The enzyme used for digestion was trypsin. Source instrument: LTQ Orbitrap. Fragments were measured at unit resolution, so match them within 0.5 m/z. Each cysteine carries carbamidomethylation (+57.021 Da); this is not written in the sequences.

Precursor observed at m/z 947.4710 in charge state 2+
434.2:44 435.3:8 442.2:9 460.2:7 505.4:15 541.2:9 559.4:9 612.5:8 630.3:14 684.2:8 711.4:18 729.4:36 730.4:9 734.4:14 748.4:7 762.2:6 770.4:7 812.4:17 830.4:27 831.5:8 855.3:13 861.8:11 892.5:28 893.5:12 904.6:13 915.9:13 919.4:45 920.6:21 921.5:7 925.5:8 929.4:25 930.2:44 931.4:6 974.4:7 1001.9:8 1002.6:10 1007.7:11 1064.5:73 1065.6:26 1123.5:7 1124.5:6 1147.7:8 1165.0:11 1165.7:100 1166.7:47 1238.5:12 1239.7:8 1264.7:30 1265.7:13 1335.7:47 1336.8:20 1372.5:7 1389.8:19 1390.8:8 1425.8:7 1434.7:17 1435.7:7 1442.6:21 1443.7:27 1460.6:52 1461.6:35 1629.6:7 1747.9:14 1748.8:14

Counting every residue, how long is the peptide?
Residue count: 20.

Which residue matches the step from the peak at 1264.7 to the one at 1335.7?
Gap: 71.0 | Match: alanine (A) | Residue mass: 71.0

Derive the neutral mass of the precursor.
1892.927 Da, the result of (m/z minus 1.00728) times 2.

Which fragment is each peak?
434.2 is y4, 505.4 is y5, 734.4 is y7, 892.5 is y9, 1007.7 is y10, 1064.5 is y11, 1165.7 is y12, 1264.7 is y13, 1335.7 is y14, 1434.7 is y15, 919.4 is y19++, 460.2 is b5, 559.4 is b6, 630.3 is b7, 729.4 is b8, 830.4 is b9, 1002.6 is b11, 1460.6 is b16, 1147.7 is y12-H2O, 442.2 is b5-H2O, 541.2 is b6-H2O, 711.4 is b8-H2O, 812.4 is b9-H2O, 1372.5 is b15-NH3, 1442.6 is b16-H2O, 1443.7 is b16-NH3, 974.4 is a11, 435.3 is y4 iso1, 730.4 is b8 iso1, 831.5 is b9 iso1, 893.5 is y9 iso1, 1065.6 is y11 iso1, 1166.7 is y12 iso1, 1265.7 is y13 iso1, 1336.8 is y14 iso1, 1435.7 is y15 iso1, 1461.6 is b16 iso1

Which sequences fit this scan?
{"GMGDVVAVTGDGTNDAPALK(+6)": "secure, 99%"}